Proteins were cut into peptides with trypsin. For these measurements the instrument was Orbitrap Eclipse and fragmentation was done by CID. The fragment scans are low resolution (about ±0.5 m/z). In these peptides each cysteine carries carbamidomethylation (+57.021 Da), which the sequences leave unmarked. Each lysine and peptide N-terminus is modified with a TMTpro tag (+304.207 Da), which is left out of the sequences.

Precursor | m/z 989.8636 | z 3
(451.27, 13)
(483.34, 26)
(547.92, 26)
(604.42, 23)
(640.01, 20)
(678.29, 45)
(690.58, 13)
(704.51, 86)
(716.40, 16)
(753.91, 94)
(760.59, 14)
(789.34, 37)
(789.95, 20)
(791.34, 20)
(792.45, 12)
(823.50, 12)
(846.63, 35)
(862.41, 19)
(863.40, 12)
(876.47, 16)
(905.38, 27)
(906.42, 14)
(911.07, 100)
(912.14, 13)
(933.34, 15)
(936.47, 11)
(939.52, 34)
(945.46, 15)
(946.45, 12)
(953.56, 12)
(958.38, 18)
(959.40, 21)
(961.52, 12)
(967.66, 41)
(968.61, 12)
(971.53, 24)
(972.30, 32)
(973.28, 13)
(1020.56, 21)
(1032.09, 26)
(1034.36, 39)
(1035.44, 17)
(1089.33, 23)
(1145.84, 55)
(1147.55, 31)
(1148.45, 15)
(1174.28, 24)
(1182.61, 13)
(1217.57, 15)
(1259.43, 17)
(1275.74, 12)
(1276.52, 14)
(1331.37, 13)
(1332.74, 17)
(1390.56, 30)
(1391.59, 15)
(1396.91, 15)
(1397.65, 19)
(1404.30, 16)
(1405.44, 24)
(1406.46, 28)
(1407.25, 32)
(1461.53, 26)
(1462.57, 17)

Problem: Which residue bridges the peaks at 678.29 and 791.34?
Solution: The peaks are 113.05 apart, matching leucine or isoleucine (L/I) with residue mass 113.08.

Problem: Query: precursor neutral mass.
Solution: 2966.569 Da [(m/z − 1.00728) × 3].

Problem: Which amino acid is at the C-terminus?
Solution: Arginine, R.

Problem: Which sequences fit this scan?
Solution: LKDEIAEVANEIENLGSTEER, 0.99

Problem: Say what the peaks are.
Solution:
678.29 y6
791.34 y7
905.38 y8
1034.36 y9
1147.55 y10
1276.52 y11
1390.56 y12
1461.53 y13
1275.74 y20^2+
483.34 b3^2+
547.92 b4^2+
604.42 b5^2+
640.01 b6^2+
704.51 b7^2+
753.91 b8^2+
789.34 b9^2+
846.63 b10^2+
911.07 b11^2+
967.66 b12^2+
1032.09 b13^2+
1089.33 b14^2+
1145.84 b15^2+
1174.28 b16^2+
1217.57 b17^2+
1332.74 b19^2+
1397.65 b20^2+
792.45 y7 isotope
906.42 y8 isotope
1035.44 y9 isotope
1148.45 y10 isotope
1391.59 y12 isotope
1462.57 y13 isotope

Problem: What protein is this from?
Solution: Cytohesin-1 (CYTH1, Q15438), residues 37 to 57.